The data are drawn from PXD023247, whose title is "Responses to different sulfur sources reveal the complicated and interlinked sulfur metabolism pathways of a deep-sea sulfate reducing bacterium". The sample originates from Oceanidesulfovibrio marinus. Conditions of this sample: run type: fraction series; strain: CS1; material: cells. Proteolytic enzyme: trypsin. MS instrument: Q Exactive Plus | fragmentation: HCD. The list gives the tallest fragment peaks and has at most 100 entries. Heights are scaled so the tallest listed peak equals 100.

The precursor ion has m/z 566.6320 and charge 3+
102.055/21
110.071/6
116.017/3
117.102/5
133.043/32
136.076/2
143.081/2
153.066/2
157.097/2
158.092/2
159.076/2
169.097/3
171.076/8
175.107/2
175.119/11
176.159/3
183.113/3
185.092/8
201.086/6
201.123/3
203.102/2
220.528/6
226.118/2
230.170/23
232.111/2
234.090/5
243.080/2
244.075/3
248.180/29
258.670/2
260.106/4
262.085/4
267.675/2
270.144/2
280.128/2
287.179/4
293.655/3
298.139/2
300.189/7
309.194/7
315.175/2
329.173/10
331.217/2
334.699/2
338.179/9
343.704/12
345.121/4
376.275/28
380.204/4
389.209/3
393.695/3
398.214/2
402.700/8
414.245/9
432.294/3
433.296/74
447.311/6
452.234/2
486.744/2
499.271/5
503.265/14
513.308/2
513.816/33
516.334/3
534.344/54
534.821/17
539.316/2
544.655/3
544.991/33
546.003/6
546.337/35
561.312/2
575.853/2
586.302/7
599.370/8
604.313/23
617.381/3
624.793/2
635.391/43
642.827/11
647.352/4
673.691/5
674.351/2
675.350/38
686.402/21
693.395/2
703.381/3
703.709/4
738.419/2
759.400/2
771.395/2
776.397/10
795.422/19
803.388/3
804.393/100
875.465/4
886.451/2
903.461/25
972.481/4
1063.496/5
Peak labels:
ion	m/z
b6	804.393
y2	433.296
y3	534.344
y4	635.391
b5	675.350
C(cam) immonium	133.043
y1	376.275
b7	903.461
whole tag	230.170
b4	604.313
E immonium	102.055
y5	795.422
b3	503.265
a6	776.397
TT-H2O internal	185.092
y4-H2O^2	309.194
b4-H2O	586.302
AE internal	201.086
C[Carbamidomethyl]T-CO internal	234.090
b8	1063.496
VC[Carbamidomethyl] internal	260.106
a5	647.352
a7	875.465
C[Carbamidomethyl]T internal	262.085
C[Carbamidomethyl]T-H2O internal	244.075
y3-H2O	516.334
y5-H2O^2	389.209
y4-H2O	617.381
y3^2	267.675
y5^2	398.214
VC[Carbamidomethyl]-CO internal	232.111
TT internal	203.102
TG internal	159.076
b1	331.217
TT-CO internal	175.107
y3-H2O^2	258.670
Matches: {"[TMT6plex]-TGDTAEVC[Carbamidomethyl]TTGK[TMT6plex]": "99%"}
Theoretical neutral mass: 1696.8707 Da | Bonds covered: 10 of 11 | Species: Oceanidesulfovibrio marinus | Measured neutral mass: 1696.874 Da | Residues the ladder does not order: G2-D3